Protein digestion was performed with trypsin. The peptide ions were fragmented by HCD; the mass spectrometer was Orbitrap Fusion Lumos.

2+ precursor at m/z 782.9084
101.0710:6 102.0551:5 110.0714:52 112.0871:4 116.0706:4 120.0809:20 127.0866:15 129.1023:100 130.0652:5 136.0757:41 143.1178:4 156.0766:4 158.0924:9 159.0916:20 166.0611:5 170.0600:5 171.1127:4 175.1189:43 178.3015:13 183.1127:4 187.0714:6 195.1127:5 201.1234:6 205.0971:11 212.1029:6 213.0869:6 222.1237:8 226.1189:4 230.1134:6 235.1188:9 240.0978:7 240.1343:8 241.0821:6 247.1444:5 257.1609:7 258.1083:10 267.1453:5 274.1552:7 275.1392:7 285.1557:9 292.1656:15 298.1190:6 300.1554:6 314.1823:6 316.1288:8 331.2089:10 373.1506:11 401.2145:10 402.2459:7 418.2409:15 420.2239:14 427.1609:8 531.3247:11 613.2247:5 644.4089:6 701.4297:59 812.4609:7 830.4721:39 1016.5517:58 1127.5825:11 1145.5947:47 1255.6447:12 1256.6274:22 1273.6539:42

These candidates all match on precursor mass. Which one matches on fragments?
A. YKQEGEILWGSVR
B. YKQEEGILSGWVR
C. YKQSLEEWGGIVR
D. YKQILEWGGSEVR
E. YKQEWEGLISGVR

E: YKQEWEGLISGVR. b and y ions matched to peaks: 8 for A, 7 for B, 5 for C, 5 for D and 12 for E.

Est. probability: 99%
Peak assignments:
101.0710  imm Q
102.0551  imm E
112.0871  imm R-NH3
136.0757  imm Y
143.1178  internal GL-CO
158.0924  y1-NH3
159.0916  imm W
171.1127  internal GL
175.1189  y1
183.1127  internal IS-H2O
187.0714  internal EG
201.1234  internal IS
230.1134  internal QE-CO
240.0978  internal QE-H2O
257.1609  y2-NH3
258.1083  internal QE
274.1552  b2-H2O
275.1392  b2-NH3
292.1656  b2
298.1190  internal EW-H2O
300.1554  internal EGL
314.1823  y3-NH3
316.1288  internal EW
331.2089  y3
373.1506  internal WEG
401.2145  y4-NH3
418.2409  y4
420.2239  b3
531.3247  y5
644.4089  y6
701.4297  y7
812.4609  y8-H2O
830.4721  y8
1016.5517  y9
1127.5825  y10-H2O
1145.5947  y10
1255.6447  y11-H2O
1256.6274  y11-NH3
1273.6539  y11